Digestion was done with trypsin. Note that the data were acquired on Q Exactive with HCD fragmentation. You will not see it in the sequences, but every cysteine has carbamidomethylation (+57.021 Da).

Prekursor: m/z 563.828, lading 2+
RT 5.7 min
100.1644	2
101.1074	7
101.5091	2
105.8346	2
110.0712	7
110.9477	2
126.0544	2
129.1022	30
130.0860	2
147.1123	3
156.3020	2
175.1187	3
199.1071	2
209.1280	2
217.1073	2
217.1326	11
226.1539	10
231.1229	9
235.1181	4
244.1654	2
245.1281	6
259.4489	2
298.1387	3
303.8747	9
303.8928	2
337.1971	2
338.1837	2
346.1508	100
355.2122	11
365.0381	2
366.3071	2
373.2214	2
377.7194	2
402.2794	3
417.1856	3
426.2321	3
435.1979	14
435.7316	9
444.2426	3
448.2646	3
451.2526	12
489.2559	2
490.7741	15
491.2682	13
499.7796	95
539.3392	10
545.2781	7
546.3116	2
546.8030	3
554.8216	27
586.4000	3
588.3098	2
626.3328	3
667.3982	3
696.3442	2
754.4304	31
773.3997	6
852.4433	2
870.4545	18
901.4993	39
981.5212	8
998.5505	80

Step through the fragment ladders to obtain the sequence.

Precursor m/z 563.828 at 2+ works out to 1125.641 Da neutral mass.

From a start of water plus a proton (19.018), the y ions read from the C-terminal end:
y1 147.1123: +128.0945 = K
y3 402.2794: +255.1671 = perhaps R + V (order unknown)
y4 539.3392: +137.0598 = H
y5 667.3982: +128.0590 = Q
y6 754.4304: +87.0322 = S
y7 901.4993: +147.0689 = F
y8 998.5505: +97.0512 = P
Step from the final y ion to the whole peptide (MH+): 128.10 = K

For the b series, read from the N-terminus and start from a proton (1.007):
b2 226.1539: +225.1466 = perhaps K + P (order unknown)
b3 373.2214: +147.0675 = F
b5 588.3098: +215.0884 = perhaps N + T, or Q + S (order unknown)

Reading, N- to C-terminus: KPFSQH<255.1671>K (unresolved stretches are given as masses).

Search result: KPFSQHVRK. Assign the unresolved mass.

- VR: calculated 255.170, observed 255.1671
Whole peptide: calculated 1125.641 Da, measured 1125.641.

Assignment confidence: 99%
Interpreted peaks: 147.1123 y1+, 402.2794 y3+, 539.3392 y4+, 667.3982 y5+, 754.4304 y6+, 377.7194 y6++, 901.4993 y7+, 451.2526 y7++, 998.5505 y8+, 499.7796 y8++, 226.1539 b2+, 373.2214 b3+, 588.3098 b5+, 490.7741 b8++, 129.1022 y1-H2O+, 130.0860 y1-NH3+, 981.5212 y8-NH3+, 491.2682 y8-NH3++, 209.1280 b2-NH3+, 355.2122 b3-H2O+, 101.1074 a1+, 554.8216 precursor-H2O++, 217.1326 int(PF-CO), 245.1281 int(PF), 696.3442 int(PFSQHV), 110.0712 immonium H